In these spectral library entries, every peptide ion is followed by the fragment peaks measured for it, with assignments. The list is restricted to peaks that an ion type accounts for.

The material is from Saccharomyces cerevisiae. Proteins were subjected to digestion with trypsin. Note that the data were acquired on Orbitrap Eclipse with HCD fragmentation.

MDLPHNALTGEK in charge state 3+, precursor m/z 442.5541
219.0789 10 a2
235.1180 29 internal PH
247.0742 22 b2
333.1753 18 y3
434.2241 20 y4
435.2266 76 y8^2+
474.7451 12 y9-H2O^2+
483.7518 100 y9^2+
533.2831 12 internal PHNAL
547.3051 20 y5
597.8069 17 y11^2+
618.3428 16 y6
732.3881 54 y7
869.4509 30 y8
966.5020 30 y9
Confidence: very high

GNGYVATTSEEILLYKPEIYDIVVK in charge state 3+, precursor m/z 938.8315
172.0704 12 b2
229.0940 20 b3
246.1799 28 y2
374.1429 14 b4-H2O
375.1294 26 b4-NH3
458.3340 12 y4
474.1961 16 b5-NH3
1026.0891 22 y17^2+
1075.6007 80 y9
1127.1115 33 y19^2+
1127.6180 67 y19^2+ M+1
1153.6125 16 y20-H2O^2+
1162.6351 100 y20^2+
1212.1670 51 y21^2+
1366.7549 51 y11
1479.8650 25 y12
1592.9377 19 y13
Confidence: very high

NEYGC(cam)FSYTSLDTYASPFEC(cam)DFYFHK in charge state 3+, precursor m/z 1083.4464
216.0968 45 a2
218.0585 7 internal GC(cam)
226.0813 23 b2-H2O
235.1055 6 internal FS
244.0917 68 b2
245.1273 9 internal PF
265.1183 7 internal YT
266.1587 9 y2-H2O
284.1703 24 y2
285.1357 9 internal FH
374.1720 5 internal PFE
381.1234 10 internal YGC(cam)
407.1537 41 b3
417.1952 10 internal TSLD
431.2386 13 y3
447.1524 8 b4-NH3
464.1731 15 b4
594.3005 15 y4
624.2012 10 b5
649.2264 9 internal PFEC(cam)D
695.2968 32 y10^2+
738.8123 12 y11^2+
741.3707 24 y5
856.3903 15 y6
1016.4265 27 y7
1114.4801 7 y18^2+
1145.4702 25 y8
1191.4392 8 b10-H2O
1292.5336 19 y9
1389.5857 100 y10
1458.5945 10 y11-H2O
1476.6205 52 y11
1477.6239 54 y11 M+1
1547.6547 43 y12
1548.6593 47 y12 M+1
1811.7629 10 y14
1812.7683 13 y14 M+1
Confidence: very high